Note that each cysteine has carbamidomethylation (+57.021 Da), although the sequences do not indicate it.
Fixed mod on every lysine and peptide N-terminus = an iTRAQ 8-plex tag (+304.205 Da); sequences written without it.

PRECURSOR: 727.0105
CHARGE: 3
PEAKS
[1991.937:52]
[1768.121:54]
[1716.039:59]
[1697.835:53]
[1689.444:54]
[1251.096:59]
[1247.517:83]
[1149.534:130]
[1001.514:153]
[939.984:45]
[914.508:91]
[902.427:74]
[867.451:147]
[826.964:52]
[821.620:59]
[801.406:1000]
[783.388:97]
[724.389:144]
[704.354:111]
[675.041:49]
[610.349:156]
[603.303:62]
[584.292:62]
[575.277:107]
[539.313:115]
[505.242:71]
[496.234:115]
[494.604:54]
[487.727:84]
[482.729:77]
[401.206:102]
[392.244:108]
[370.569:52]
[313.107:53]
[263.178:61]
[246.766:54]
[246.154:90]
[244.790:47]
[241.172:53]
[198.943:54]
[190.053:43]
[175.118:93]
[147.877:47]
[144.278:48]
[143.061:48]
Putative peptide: unassigned
Neutral mass: 2178.010 Da

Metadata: The origin of the sample is Phaeodactylum tricornutum. Sample conditions: material: cells; fraction: fraction 2. Data acquired on LTQ Orbitrap Velos.